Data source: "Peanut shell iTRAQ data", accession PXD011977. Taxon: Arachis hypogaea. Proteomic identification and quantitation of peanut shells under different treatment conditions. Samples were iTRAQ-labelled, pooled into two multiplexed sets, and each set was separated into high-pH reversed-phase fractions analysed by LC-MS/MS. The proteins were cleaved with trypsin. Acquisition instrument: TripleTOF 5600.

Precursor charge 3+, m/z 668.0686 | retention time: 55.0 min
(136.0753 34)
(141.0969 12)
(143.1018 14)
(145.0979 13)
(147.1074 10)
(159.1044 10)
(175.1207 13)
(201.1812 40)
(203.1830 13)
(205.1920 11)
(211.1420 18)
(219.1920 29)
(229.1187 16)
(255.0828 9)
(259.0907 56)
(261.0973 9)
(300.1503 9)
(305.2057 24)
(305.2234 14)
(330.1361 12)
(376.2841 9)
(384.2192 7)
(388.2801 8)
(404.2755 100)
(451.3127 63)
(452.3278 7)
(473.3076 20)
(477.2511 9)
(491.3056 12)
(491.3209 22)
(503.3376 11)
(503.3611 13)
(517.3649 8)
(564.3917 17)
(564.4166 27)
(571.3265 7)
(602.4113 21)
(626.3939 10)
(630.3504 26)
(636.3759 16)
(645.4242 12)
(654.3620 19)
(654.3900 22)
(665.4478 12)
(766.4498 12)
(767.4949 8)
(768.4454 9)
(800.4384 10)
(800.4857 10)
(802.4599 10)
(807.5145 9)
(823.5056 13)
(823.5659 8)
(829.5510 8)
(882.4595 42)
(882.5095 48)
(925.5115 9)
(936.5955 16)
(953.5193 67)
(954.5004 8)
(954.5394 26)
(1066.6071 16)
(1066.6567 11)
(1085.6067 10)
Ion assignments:
136.0753	imm. Y
300.1503	int(IDA)
376.2841	a1
404.2755	b1
451.3127	y1
473.3076	b2-H2O
491.3056	b2
564.3917	y2
654.3620	b3
665.4478	y3
823.5056	y5
882.4595	b5
936.5955	y6
953.5193	b6
1066.6071	b7
Proposed sequence: [iTRAQ8plex]-VSYIDAILGTTIK[iTRAQ8plex] (99%)
Formula: C78[13C]14H156N20[15N]2O26
Precursor mass error: -6.6 ppm
Share of listed intensity explained: 38%
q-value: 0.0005